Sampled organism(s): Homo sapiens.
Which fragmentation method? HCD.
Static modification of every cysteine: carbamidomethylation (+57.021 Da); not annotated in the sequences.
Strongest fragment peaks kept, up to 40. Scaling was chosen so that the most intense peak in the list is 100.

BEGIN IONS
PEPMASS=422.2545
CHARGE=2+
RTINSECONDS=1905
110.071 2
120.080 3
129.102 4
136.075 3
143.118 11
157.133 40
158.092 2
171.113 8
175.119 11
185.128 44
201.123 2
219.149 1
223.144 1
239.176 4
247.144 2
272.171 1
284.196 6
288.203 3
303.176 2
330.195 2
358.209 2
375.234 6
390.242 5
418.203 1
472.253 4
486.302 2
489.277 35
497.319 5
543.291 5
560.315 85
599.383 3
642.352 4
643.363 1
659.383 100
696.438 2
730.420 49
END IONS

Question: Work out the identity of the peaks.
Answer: int. AV-CO at 143.118 | a2 at 157.133 | y1-NH3 at 158.092 | int. AV at 171.113 | y1 at 175.119 | b2 at 185.128 | int. SI at 201.123 | b3 at 284.196 | y2 at 288.203 | y6(2+) at 330.195 | y3-NH3 at 358.209 | y3 at 375.234 | y4-NH3 at 472.253 | y4 at 489.277 | y5-NH3 at 543.291 | y5 at 560.315 | y6-NH3 at 642.352 | y6 at 659.383 | y7 at 730.420

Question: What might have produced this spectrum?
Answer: LAVANSIR
Posterior probability: 99%

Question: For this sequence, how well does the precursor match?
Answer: Against the calculated m/z of 422.2560, the error is -3.5 ppm.

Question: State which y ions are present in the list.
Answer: y1, y2, y3, y4, y5, y6 and y7.

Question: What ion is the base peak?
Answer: The signal at m/z 659.383 corresponds to y6, namely the last 6 residues (VANSIR), charge 1+.

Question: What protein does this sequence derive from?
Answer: DNA-directed RNA polymerase II subunit RPB3 (POLR2C, P19387), residues 28 to 35.